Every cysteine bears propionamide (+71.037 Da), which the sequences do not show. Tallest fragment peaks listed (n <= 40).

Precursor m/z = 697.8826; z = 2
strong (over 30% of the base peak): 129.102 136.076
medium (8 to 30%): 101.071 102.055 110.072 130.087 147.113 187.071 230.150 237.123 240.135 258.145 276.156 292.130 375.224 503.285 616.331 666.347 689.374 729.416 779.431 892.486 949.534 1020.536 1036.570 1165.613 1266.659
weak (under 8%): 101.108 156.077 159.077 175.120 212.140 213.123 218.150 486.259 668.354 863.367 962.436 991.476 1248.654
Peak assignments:
mz,ion
147.11,y1
276.16,y2
375.22,y3
503.29,y4
666.35,y5
779.43,y6
949.53,y8
1036.57,y9
1165.61,y10
1266.66,y11
230.15,b2
616.33,b6
729.42,b7
892.49,b8
1020.54,b9
1248.65,b11
129.10,y1-H2O
130.09,y1-NH3
258.15,y2-H2O
486.26,y4-NH3
212.14,b2-H2O
213.12,b2-NH3
101.11,a1
689.37,precursor-NH3 2+
292.13,int(YQ)
101.07,imm(Q)
102.06,imm(E)
136.08,imm(Y)
Best candidate: KTESGLLYQVEK [near certain, 99%]
Modified residues: none | Molecular formula: C62H103N15O21 | Matched intensity: 83% | Bonds covered: 10 of 11 | Measured neutral mass: 1393.751 Da

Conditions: Protease for the digest: trypsin. Analysis was carried out on Q Exactive.